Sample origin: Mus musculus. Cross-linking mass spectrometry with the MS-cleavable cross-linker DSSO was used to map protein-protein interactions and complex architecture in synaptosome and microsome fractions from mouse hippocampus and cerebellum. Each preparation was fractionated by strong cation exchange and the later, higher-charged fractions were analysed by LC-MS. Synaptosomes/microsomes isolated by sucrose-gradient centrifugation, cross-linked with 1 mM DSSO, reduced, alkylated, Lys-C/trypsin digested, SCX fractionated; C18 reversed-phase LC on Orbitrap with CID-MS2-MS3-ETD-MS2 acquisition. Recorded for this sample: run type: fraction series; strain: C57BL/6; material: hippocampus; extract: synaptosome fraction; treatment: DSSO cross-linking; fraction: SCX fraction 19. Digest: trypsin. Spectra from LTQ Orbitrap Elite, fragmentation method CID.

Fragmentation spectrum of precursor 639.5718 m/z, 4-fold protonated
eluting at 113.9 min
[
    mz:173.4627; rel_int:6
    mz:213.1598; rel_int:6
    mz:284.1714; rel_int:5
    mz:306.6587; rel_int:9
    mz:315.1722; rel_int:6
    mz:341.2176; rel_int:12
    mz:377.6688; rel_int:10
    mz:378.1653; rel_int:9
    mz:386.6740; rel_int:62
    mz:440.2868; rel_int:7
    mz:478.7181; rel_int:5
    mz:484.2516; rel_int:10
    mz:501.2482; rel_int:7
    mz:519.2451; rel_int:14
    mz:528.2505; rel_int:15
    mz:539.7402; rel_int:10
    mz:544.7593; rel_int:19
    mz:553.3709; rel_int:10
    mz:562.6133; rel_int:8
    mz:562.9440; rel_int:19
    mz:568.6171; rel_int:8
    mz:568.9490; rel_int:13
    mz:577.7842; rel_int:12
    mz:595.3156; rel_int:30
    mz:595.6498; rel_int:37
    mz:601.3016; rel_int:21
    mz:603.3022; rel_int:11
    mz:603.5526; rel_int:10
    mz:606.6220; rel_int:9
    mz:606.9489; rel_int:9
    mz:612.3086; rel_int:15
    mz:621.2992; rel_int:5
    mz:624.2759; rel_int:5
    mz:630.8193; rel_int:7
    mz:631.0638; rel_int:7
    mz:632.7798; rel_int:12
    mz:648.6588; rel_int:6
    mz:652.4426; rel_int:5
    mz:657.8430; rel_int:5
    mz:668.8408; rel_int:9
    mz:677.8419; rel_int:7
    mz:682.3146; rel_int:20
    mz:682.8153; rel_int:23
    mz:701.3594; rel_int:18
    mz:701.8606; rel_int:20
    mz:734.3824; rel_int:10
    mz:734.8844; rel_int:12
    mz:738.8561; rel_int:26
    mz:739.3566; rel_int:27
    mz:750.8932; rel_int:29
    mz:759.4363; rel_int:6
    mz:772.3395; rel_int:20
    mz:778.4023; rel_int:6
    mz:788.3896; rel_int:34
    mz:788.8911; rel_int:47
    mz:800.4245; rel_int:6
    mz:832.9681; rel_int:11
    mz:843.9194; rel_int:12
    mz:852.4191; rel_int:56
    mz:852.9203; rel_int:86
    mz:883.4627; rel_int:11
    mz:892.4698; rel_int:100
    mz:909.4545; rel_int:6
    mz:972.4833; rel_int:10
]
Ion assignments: 892.4698 y16^2+, 386.6740 b6^2+, 595.6498 y16^3+ M+1, 595.3156 y16^3+, 750.8932 y13^2+, 601.3016 y10^2+, 772.3395 b6, 701.8606 y12^2+ M+1, 544.7593 y9^2+, 701.3594 y12^2+, 612.3086 b5, 528.2505 b9^2+, 519.2451 b9-H2O^2+, 734.8844 b13^2+ M+1, 577.7842 b10^2+, 883.4627 y16-H2O^2+, 972.4833 y17^2+, 484.2516 b4, 377.6688 b6-H2O^2+, 734.3824 b13^2+, 306.6587 b5^2+, 668.8408 b12-H2O^2+, 501.2482 y8^2+, 677.8419 b12^2+, 800.4245 y14^2+, 648.6588 y17^3+, 478.7181 b8^2+, 621.2992 b11^2+, 657.8430 y11^2+
Sequences that fit:
* RTPEQC(+57.02)PSVVSLLSESYNPHVR	0.90
Mods: carbamidomethylation on C6
Share of listed intensity explained: 49%
Cleavages seen: 10 of 21
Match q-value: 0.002
Source protein: 26S proteasome non-ATPase regulatory subunit 1 (Psmd1, Q3TXS7)
Neutral mass: 2554.258 Da